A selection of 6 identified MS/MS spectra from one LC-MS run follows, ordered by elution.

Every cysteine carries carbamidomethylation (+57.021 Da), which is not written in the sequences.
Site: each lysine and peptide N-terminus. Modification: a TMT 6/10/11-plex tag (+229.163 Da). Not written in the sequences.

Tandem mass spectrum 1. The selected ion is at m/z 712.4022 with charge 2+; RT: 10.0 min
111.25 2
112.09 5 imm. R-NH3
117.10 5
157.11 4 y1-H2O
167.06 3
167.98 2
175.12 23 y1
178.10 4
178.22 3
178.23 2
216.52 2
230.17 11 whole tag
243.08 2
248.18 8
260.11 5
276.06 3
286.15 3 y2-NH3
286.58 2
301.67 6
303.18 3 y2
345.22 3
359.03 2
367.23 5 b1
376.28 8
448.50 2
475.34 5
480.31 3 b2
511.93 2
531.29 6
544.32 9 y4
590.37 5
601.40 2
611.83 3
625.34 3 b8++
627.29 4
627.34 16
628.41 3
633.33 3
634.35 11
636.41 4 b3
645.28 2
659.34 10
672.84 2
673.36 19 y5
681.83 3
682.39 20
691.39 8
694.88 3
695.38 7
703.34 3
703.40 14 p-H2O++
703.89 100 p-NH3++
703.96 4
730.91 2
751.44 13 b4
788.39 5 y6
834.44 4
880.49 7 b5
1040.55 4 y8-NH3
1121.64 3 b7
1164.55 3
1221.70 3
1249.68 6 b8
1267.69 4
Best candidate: HIRDELQQR
How sure: 0.99
Chemical formula: C57[13C]4H103N20[15N]O18 | Bond coverage: 7 of 8 | Species: Oceanidesulfovibrio marinus

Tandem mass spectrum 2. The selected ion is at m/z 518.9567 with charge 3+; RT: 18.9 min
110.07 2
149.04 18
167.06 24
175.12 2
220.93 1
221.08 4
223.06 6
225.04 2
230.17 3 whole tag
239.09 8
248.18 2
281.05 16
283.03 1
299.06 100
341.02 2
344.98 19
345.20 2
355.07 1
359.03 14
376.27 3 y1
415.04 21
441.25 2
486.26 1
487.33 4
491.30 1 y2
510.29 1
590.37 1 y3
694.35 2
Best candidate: YNTQGTAVDK
How sure: 0.90
Chemical formula: C62[13C]8H113N15[15N]2O22 | Bond coverage: 3 of 9

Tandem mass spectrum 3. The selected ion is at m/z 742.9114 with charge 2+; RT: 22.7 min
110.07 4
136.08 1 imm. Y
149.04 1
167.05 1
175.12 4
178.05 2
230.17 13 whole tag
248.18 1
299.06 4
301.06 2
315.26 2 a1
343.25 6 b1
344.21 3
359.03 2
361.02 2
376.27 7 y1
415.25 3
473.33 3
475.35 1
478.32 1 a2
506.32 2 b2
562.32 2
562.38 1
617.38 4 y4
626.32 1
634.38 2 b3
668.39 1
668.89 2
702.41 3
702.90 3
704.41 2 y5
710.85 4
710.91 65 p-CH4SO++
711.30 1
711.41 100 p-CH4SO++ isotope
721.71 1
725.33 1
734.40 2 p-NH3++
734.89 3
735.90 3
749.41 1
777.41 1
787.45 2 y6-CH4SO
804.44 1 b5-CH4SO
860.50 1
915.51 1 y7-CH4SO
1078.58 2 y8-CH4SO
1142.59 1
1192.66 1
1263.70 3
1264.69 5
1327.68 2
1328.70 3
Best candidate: LYQM[Oxidation]SPSGK
How sure: 0.90
Chemical formula: C60[13C]8H111N13[15N]2O19S | Bond coverage: 6 of 8 | Species: Oceanidesulfovibrio marinus

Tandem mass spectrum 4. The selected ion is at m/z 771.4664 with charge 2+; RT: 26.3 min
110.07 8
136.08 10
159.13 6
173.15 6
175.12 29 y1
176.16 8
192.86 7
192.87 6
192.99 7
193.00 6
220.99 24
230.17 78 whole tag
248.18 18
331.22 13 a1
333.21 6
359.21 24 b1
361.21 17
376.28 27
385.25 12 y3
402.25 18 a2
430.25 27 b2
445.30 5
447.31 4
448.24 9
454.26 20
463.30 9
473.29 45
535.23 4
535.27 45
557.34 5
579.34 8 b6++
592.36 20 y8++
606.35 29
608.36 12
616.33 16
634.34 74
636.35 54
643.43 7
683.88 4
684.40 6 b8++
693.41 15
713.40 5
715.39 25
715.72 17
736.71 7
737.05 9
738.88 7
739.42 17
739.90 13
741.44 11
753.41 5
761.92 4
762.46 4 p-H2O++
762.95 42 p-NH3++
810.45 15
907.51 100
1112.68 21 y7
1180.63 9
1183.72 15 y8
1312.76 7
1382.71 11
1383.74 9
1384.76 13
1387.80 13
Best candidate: EAPCLKPIR
How sure: 0.90
Chemical formula: C63[13C]8H122N16[15N]2O17S | Bond coverage: 4 of 8 | Species: Oceanidesulfovibrio marinus

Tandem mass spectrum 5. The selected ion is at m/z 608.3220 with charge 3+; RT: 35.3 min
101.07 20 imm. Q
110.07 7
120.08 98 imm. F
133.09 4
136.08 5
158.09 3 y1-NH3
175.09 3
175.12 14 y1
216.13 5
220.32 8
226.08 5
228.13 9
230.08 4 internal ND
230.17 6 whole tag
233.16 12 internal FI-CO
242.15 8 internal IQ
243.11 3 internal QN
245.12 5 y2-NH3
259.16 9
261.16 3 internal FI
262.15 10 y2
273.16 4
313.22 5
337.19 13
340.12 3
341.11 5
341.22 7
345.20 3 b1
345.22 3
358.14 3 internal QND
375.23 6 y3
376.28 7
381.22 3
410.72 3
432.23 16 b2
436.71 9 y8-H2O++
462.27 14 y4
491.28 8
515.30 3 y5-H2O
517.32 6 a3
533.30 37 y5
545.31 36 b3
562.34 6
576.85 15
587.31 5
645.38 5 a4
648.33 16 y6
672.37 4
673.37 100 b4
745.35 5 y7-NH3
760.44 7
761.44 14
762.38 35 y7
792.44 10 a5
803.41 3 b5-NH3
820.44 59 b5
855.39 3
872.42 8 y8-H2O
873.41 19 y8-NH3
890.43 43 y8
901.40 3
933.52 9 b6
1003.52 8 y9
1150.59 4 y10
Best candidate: DSIQFIQNDASISR
How sure: 0.99
Chemical formula: C75[13C]4H128N21[15N]O27 | Bond coverage: 13 of 13 | Species: Oceanidesulfovibrio marinus

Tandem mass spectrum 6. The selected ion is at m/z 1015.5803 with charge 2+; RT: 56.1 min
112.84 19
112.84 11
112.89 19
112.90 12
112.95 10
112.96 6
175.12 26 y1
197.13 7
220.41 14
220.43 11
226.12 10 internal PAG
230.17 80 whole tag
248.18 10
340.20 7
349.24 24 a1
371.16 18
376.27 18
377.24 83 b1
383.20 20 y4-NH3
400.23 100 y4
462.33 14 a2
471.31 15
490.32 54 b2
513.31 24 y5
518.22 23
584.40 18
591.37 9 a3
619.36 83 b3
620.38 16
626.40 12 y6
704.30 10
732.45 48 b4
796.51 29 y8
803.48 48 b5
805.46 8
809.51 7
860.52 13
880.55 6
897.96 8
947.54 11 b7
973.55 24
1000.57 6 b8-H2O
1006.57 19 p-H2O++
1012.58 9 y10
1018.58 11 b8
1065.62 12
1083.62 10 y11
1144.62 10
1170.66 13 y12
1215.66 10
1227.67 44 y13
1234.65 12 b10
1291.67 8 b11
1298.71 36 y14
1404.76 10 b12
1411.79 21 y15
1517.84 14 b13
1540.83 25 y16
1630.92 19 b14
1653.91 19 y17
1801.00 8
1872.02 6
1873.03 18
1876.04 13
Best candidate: FIELAGSASEGLLLPAGR
How sure: 0.99
Chemical formula: C89[13C]4H153N22[15N]O27 | Bond coverage: 14 of 17

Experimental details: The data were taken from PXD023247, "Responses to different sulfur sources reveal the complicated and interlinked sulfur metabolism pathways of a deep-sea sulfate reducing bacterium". The sample was prepared from Oceanidesulfovibrio marinus. Conditions of this sample: run type: fraction series; strain: CS1; material: cells. The protein sample was treated with trypsin for digestion. MS/MS on Q Exactive Plus, fragmentation by HCD.